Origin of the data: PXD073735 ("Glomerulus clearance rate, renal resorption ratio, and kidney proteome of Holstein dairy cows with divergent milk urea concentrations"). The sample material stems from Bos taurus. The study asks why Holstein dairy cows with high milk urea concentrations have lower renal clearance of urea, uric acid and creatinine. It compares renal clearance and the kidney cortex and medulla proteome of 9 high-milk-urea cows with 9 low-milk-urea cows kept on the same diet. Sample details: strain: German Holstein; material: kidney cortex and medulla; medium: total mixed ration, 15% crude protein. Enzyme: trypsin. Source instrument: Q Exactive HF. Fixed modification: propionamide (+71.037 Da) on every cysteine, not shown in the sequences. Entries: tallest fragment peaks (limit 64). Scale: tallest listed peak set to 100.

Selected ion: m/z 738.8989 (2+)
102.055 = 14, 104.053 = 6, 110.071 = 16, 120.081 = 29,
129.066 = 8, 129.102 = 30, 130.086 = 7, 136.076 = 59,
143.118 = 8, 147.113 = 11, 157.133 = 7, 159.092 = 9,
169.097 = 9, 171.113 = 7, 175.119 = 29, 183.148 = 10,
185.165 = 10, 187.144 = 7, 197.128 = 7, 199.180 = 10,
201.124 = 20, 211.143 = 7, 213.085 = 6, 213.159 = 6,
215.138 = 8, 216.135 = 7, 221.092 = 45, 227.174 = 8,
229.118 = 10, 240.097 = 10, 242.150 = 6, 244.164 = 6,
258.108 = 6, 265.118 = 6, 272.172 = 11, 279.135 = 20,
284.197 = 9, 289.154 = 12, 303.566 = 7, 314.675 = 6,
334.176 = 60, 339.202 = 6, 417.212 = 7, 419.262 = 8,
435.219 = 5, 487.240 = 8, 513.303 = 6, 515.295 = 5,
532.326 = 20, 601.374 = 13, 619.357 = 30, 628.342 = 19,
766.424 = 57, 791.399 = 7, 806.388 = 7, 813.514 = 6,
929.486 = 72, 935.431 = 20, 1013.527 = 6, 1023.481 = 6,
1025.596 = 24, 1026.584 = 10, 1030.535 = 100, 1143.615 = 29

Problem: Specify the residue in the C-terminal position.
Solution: R, that is, arginine.

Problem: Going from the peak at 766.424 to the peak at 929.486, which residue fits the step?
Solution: The residue matching the gap of 163.062 is tyrosine (Y), residue mass 163.063.

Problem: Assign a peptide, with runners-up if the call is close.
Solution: YGLLTYFSPFLR (firm, 99%)

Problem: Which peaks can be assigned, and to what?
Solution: y1 = 175.119 | y4 = 532.326 | y5 = 619.357 | y6 = 766.424 | y7 = 929.486 | y8 = 1030.535 | y9 = 1143.615 | b2 = 221.092 | b3 = 334.176 | y4-NH3 = 515.295 | int. GL-CO = 143.118 | int. GL = 171.113 | int. LT-CO = 187.144 | int. LT-H2O = 197.128 | int. LL-CO = 199.180 | int. LT = 215.138 | int. LL = 227.174 | int. TY = 265.118 | int. GLL = 284.197 | immonium F = 120.081 | immonium Y = 136.076

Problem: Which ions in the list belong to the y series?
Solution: y1, y4, y5, y6, y7, y8 and y9.